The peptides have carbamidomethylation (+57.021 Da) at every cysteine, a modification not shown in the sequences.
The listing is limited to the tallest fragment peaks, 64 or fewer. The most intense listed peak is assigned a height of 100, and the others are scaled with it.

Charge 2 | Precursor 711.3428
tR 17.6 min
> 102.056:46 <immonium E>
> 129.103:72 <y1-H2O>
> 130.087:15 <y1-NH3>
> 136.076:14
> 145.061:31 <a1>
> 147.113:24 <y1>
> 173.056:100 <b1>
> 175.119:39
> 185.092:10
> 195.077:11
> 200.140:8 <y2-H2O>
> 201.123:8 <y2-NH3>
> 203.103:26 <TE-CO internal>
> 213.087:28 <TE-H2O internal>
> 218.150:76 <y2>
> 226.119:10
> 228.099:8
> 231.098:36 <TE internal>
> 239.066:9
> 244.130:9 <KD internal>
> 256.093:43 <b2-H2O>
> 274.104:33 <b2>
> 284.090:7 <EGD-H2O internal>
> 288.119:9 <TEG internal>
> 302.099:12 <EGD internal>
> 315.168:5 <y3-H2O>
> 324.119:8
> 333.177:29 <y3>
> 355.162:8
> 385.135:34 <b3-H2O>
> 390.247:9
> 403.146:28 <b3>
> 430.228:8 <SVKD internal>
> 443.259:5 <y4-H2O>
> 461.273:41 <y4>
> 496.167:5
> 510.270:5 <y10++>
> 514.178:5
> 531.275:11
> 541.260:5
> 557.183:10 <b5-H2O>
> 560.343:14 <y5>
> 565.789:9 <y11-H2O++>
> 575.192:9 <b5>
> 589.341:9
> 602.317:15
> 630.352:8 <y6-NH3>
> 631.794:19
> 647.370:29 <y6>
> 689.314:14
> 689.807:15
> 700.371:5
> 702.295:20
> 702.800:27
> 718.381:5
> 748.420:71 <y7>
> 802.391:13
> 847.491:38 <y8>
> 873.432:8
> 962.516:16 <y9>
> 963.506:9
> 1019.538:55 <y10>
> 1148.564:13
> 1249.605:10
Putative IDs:
#1 (carb)-ETEGDVTSVKDAK (confidence 99%)
Mods: carbamylation on the N-terminus
Monoisotopic mass: 1420.6682 Da
Matched intensity: 75%
Cleavages seen: 12 of 12
Source protein: T-complex protein 1 subunit theta (CCT8, P50990)
Species: Homo sapiens
Observed mass: 1420.671 Da
Stretches of unproven order: none

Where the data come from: Sample organism: Homo sapiens. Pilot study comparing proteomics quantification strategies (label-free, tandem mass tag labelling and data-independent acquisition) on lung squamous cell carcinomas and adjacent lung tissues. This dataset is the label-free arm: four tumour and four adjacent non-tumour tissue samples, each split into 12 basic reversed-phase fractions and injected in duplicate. Digestion enzyme: trypsin. The fragments were produced by HCD.